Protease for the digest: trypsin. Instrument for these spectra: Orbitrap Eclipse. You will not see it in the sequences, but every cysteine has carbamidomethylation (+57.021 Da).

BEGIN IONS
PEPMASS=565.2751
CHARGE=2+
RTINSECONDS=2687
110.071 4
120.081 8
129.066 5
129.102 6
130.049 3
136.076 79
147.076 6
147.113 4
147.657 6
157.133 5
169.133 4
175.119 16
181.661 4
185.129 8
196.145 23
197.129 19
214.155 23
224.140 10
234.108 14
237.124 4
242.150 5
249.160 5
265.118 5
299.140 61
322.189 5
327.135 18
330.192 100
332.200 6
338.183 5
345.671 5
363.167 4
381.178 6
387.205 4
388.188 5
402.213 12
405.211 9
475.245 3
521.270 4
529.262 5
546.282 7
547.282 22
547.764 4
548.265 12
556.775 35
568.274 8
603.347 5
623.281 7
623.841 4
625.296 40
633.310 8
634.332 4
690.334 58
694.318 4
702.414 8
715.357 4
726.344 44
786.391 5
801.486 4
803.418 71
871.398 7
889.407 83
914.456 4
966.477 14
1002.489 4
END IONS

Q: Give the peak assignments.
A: Imm-H 110.071, Imm-Y 136.076, y1 175.119, a2 299.140, b2 327.135, y2 338.183, y6 2+ 345.671, y7 2+ 402.213, y3 475.245, y4-NH3 529.262, y4 546.282, y5 633.310, y6 690.334, y7-NH3 786.391, y7 803.418, y8 966.477

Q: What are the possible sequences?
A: YYLGSAHYR
Reliability: 99%
Probably mixed in: QIYTGYTER, charge 2, m/z 565.78; its peaks: b2 242.150, y3 405.211, y4 568.274, y5 625.296, b6 726.344, y7 889.407, y8 1002.489